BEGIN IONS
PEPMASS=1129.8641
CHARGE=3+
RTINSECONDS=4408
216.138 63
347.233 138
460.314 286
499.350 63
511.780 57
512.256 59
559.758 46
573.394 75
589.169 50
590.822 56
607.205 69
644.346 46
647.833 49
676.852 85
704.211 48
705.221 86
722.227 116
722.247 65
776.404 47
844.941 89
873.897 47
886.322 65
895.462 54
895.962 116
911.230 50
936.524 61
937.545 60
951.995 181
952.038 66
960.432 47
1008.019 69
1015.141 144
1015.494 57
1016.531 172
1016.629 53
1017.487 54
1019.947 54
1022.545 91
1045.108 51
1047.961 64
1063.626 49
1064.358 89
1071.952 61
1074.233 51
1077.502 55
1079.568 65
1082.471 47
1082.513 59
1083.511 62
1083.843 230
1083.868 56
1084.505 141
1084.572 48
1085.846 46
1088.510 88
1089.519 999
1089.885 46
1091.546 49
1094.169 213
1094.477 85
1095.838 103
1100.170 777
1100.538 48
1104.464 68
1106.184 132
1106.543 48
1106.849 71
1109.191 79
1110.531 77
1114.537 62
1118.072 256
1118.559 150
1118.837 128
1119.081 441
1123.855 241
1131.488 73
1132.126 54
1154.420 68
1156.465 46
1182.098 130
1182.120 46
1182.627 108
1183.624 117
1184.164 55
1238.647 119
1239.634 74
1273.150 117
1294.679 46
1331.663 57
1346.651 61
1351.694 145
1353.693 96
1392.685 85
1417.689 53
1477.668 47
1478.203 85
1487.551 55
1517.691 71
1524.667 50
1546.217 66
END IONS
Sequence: not identified

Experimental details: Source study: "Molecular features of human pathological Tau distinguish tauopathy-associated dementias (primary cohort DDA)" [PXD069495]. Species: Homo sapiens. Experimental condition: material: cerebral cortex; clinical group: chronic traumatic encephalopathy; extract: sarkosyl-insoluble fraction. The protease used was trypsin. MS used: timsTOF Pro.